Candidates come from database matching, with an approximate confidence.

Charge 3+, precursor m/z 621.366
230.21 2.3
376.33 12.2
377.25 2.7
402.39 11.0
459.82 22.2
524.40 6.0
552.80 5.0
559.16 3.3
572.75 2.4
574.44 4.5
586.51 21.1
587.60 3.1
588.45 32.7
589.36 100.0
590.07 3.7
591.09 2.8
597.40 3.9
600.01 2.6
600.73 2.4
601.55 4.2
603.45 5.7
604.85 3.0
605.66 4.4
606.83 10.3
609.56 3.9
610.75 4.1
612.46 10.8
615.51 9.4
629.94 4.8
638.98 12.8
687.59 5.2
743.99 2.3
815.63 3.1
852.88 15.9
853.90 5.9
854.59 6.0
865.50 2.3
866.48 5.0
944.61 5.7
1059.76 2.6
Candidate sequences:
* (+229.16)-TK(+229.16)DDEGATPIK(+229.16) (99%)
Mods: a TMT 6/10/11-plex tag on the N-terminus, a TMT 6/10/11-plex tag on K2 and a TMT 6/10/11-plex tag on K11; Molecular formula: C73[13C]12H143N16[15N]3O26; Explained intensity: 32%; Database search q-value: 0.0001; Organism: Homo sapiens
Peak annotations:
mz,ion
376.33,y1
377.25,y1 isotope
402.39,b3^2+
459.82,b4^2+
524.40,b5^2+
552.80,b6^2+
586.51,y3
587.60,y3 isotope
615.51,precursor-H2O^3+
638.98,b8^2+
743.99,b10^2+
815.63,y6
944.61,y7
1059.76,y8

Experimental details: Derived from Homo sapiens. The sample was digested using trypsin. Mass spectrometer: Orbitrap Fusion Lumos. Fragmentation method: CID. Fragment tolerance: 0.5 m/z.